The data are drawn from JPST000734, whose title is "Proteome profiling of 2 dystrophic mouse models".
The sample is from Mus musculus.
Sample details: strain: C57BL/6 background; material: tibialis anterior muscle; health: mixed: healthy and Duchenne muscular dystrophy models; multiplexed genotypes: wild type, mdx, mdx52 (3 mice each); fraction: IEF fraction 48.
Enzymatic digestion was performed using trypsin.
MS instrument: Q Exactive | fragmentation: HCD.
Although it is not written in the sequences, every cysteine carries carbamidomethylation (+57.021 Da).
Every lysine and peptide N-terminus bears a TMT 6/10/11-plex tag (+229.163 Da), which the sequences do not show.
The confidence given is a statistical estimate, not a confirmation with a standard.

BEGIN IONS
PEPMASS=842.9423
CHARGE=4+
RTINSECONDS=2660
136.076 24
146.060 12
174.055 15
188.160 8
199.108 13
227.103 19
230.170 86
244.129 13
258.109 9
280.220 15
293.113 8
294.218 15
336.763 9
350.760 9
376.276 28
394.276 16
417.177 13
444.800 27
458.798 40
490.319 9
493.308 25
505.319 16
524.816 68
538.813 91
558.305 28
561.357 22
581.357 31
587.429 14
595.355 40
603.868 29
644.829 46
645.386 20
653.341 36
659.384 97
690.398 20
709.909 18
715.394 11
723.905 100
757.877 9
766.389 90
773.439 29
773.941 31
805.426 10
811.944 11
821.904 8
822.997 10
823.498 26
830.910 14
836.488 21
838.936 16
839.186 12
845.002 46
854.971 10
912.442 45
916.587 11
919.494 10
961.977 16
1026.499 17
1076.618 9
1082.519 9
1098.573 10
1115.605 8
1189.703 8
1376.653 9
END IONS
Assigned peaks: Imm-Y 136.076, internal-EP-CO 199.108, internal-EP 227.103, intact tag 230.170, internal-QE 258.109, internal-YE 293.113, b1^2 294.218, b2^2 350.760, y1 376.276, b3^2 394.276, internal-PEW[+3.9949] 417.177, b4^2 458.798, y2 490.319, b5^2 538.813, y8^2 558.305, y3 561.357, b1 587.429, b6^2 595.355, y9-NH3^2 644.829, y9^2 653.341, b7^2 659.384, y4 690.398, b8-NH3^2 715.394, b8^2 723.905, y11-NH3^2 757.877, y11^2 766.389, b9^2 773.439, b9^2 13C 773.941, y5 805.426, y12-H2O^2 821.904, y12^2 830.910, b10^2 854.971, y13^2 912.442, b4 916.587, b11^2 919.494, y14^2 961.977, y15^2 1026.499, b5 1076.618, y8-NH3 1098.573, y8 1115.605, b6 1189.703
Call: KLSECLQEVYEPEW[+3.9949]PGRDEANK
Posterior probability: 90%
Mods: oxidation to kynurenine on W14
Molecular formula: C139[13C]12H237N34[15N]3O47S
Bond coverage: 18 of 21
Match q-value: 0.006
Neutral mass: 3367.740 Da
Residues whose order the peaks leave open: P12-E13, P15-R17